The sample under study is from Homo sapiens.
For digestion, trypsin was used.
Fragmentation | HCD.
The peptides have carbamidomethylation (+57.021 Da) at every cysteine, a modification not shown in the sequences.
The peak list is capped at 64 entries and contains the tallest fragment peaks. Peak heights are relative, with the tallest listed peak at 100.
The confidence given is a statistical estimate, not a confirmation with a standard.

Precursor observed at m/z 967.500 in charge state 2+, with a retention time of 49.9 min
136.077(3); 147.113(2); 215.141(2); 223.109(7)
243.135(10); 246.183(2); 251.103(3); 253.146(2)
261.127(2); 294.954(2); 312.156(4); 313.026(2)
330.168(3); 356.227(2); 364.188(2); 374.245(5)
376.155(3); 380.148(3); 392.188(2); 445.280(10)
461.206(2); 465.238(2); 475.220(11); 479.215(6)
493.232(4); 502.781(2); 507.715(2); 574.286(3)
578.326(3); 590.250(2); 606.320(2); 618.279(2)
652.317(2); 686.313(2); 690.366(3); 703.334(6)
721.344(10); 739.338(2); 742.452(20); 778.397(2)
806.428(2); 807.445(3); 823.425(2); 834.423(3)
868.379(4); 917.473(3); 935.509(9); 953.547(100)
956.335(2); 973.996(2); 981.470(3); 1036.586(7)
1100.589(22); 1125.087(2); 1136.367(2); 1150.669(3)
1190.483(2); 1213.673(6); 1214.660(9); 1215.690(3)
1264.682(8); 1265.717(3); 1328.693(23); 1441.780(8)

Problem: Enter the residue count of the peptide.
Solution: 17 residues.

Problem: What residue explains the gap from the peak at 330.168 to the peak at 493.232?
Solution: Gap 163.064: tyrosine (Y), residue mass 163.063.

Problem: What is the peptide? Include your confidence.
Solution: LESYLDLM(ox)PNPSLAQVK
Confidence: 0.90

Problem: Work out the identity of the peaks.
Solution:
136.08: immonium Y
147.11: y(1)
215.14: a(2)
223.11: int SY-CO
243.14: b(2)
246.18: y(2)
251.10: int SY
261.13: int LM(ox)
312.16: b(3)-H2O
330.17: b(3)
364.19: int SYL
374.25: y(3)
376.16: int DLM(ox)
380.15: int ESY
445.28: y(4)
465.24: a(4)
475.22: b(4)-H2O
479.22: int SYLD
493.23: b(4)
578.33: a(5)
606.32: b(5)
703.33: b(6)-H2O
721.34: b(6)
742.45: y(7)
806.43: a(7)
834.42: b(7)
935.51: prec-CH4SO²⁺
953.55: y(9)
981.47: b(8)
1036.59: y(10)-CH4SO
1100.59: y(10)
1213.67: y(11)
1328.69: y(12)
1441.78: y(13)

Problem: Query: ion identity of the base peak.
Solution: Peak m/z 953.547 -> y(9): the last 9 residues (PNPSLAQVK), charge 1+.

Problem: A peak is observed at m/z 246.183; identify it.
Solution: It is y(2) at m/z 246.183: the last 2 residues (VK), charge 1+.

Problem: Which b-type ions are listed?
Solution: b2, b3, b4, b5, b6, b7 and b8.

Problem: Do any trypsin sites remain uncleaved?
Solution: It has none.